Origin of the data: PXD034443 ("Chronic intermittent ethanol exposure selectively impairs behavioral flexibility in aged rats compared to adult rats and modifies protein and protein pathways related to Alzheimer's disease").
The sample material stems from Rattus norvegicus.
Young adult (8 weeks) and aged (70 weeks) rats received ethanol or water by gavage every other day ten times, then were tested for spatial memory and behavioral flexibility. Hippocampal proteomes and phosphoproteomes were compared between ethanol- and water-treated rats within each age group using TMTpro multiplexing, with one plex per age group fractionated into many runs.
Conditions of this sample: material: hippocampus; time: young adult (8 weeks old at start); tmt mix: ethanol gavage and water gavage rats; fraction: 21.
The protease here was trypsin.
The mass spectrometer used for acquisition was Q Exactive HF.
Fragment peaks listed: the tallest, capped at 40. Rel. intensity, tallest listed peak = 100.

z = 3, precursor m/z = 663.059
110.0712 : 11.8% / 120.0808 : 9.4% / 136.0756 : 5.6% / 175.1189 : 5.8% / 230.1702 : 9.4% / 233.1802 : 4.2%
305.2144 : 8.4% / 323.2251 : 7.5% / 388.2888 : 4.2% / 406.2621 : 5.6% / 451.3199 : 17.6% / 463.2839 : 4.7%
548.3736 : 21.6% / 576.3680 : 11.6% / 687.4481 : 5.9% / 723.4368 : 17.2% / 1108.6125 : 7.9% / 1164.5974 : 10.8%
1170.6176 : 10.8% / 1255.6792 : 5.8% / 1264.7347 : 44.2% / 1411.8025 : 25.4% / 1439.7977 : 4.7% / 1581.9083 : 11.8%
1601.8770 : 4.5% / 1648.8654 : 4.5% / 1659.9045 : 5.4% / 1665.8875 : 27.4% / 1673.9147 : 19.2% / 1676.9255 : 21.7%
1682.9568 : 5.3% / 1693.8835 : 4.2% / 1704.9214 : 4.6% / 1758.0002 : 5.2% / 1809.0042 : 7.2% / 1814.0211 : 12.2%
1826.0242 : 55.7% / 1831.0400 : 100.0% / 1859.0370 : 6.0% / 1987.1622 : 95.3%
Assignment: (+304.21)-TGIFPSNYVRPK(+304.21), 99%
Elemental formula: C80[13C]14H149N19[15N]4O23 | Share of listed intensity explained: 44% | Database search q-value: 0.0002 | Protein match: Intersectin 2 (Itsn2, A0A8I6A8K6) | Position in protein: 1045-1056 | Order taken from the database: P5-R10
Explained peaks: 1987.16 -> p; 1264.73 -> y8; 1411.80 -> y9; 548.37 -> y2; 451.32 -> y1; 723.44 -> b4; 1581.91 -> y11; 576.37 -> b3; 120.08 -> F immonium; 305.21 -> whole tag; 687.45 -> y3-NH3; 136.08 -> Y immonium; 406.26 -> b1; 463.28 -> b2; 1439.80 -> b10